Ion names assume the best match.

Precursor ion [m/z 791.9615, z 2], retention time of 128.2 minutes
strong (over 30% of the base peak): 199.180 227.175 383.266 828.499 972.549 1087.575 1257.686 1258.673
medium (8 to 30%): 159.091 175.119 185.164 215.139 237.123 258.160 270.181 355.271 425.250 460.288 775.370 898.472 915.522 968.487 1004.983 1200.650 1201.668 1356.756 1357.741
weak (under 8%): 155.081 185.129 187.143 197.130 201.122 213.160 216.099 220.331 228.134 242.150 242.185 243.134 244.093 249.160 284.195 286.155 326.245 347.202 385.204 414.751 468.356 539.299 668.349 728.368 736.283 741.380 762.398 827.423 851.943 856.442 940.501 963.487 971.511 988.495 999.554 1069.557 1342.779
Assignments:
- 175.12: y1
- 185.13: int. IA
- 185.16: int. IV-CO
- 199.18: a2
- 201.12: int. SL
- 213.16: int. IV
- 227.18: b2
- 258.16: y2-H2O
- 270.18: int. IVG
- 326.25: b3
- 347.20: y3
- 355.27: a4
- 383.27: b4
- 414.75: y8++
- 460.29: y4
- 828.50: y8
- 915.52: y9
- 972.55: y10
- 1069.56: y11-H2O
- 1087.58: y11
- 1200.65: y12
- 1257.69: y13
- 1356.76: y14
Proposed sequence: IIVGIDGSPASLIATR
Estimated confidence: 99%
Molecular formula: C70H123N19O22
Monoisotopic mass: 1581.9090 Da
Error: -0.4 ppm
Share of listed intensity explained: 63%
Bonds covered: 10 of 15
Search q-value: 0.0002
Species: Aquifex aeolicus

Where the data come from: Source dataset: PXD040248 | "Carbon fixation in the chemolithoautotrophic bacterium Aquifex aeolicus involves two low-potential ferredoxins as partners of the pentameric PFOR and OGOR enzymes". Sample source (organism): Aquifex aeolicus. Proteins were subjected to digestion with trypsin. Mass spectrometer: Q Exactive. Fragmentation method: HCD.